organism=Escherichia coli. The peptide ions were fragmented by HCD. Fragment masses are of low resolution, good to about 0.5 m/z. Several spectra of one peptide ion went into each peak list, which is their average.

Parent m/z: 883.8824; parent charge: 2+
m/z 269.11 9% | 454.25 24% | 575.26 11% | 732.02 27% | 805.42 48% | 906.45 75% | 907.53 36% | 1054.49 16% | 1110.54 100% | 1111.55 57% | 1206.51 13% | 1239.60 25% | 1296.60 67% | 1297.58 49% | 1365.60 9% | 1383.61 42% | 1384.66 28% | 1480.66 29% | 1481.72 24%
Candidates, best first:
1) N[+0.9840]GNPSGEGFTSGVTNN[+0.9840]GR - 0.40
2) NGN[+0.9840]PSGEGFTSGVTNN[+0.9840]GR - 0.30
3) N[+0.9840]GNPSGEGFTSGVTN[+0.9840]NGR - 0.10
4) NGN[+0.9840]PSGEGFTSGVTN[+0.9840]NGR - 0.05
The fragments leave the site open.
Source protein: Outer membrane porin C (ompC, P06996); Location: 174-191; Protein's organism: Escherichia coli
Assigned peaks (top candidate): 269.11 b3-H2O, 732.02 y15-H2O^2+, 805.42 y8, 906.45 y9, 907.53 y9 M+1, 1110.54 y11, 1111.55 y11 M+1, 1239.60 y12, 1296.60 y13, 1297.58 y13 M+1, 1365.60 y14-H2O, 1383.61 y14, 1384.66 y14 M+1, 1480.66 y15, 1481.72 y15 M+1